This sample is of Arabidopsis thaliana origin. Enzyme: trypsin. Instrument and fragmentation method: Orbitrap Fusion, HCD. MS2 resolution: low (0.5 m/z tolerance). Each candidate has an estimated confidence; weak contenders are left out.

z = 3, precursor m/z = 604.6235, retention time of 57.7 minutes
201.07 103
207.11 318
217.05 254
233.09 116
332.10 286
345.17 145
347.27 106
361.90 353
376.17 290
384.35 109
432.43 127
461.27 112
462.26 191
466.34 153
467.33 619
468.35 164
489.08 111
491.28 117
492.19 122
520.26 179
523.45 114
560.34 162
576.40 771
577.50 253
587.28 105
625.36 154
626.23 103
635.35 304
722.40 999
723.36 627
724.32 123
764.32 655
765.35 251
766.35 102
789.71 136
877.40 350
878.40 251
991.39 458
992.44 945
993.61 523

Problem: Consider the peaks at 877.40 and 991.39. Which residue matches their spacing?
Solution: The separation is 113.99, consistent with asparagine (N) at residue mass 114.04.

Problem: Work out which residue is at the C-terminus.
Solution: The residue is lysine (K).

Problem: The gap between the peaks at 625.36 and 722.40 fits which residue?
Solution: That is a gap of 97.04, so it matches proline (P) (residue mass 97.05).

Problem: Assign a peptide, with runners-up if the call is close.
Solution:
1. SFNDHYLNVPYDLSK, high, 99%

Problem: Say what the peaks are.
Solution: 722.40 is y6 | 764.32 is b6 | 991.39 is b8 | 361.90 is y6^2+ | 877.40 is b7 | 207.11 is a2 | 332.10 is b3-NH3 | 217.05 is b2-H2O or y2-NH3 | 878.40 is b7 13C | 765.35 is b6 13C | 462.26 is y4 | 625.36 is y5 | 789.71 is y13^2+ or b13^2+ | 347.27 is y3

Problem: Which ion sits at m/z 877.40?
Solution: m/z 877.40: b7, the first 7 residues (SFNDHYL), charge 1+.